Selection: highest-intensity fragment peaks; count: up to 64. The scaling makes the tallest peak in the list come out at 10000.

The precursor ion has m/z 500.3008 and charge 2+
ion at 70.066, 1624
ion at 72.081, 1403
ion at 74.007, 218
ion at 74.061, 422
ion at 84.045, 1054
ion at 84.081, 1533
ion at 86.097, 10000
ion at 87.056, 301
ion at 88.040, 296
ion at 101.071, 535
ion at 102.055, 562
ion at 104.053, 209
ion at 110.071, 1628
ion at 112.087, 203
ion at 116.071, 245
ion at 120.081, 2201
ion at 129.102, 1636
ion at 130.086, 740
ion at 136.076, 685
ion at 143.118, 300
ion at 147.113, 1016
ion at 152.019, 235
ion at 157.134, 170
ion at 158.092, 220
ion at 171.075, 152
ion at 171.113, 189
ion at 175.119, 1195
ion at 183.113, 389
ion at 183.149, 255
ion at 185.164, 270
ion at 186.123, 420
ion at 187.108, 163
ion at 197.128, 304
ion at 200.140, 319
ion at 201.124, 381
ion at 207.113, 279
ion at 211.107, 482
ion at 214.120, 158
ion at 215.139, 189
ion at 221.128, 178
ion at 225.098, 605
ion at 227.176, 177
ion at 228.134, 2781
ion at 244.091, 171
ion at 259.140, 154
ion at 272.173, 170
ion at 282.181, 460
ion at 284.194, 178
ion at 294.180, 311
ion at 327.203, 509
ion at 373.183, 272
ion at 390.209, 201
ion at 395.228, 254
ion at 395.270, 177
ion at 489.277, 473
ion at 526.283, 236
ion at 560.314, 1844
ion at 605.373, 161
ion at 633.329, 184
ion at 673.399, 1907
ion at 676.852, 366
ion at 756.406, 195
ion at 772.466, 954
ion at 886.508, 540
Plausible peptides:
#1 INVLAVNTR [confident]
Chemical formula: C43H78N14O13; Calculated monoisotopic mass: 998.5873 Da; Mass error: -0.2 ppm; Bond coverage: 7 of 8; Residues whose order the peaks leave open: N7-T8
Marked peaks: y1 175.119, y3 390.209, y4 489.277, y5 560.314, y6 673.399, y7 772.466, y8 886.508, b2 228.134, b3 327.203, y1-17 158.092, y2-17 259.140, y3-17 373.183, b2-17 211.107, a2 200.140, int. AV-28 143.118, int. AV 171.113, int. NV-28 186.123, int. NV 214.120, int. VLA 284.194, imm V 72.081, imm T 74.061, imm L/I 86.097, imm N 87.056, imm R-17 112.087

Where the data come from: Digestion: trypsin. Spectra were recorded on Q Exactive using HCD fragmentation.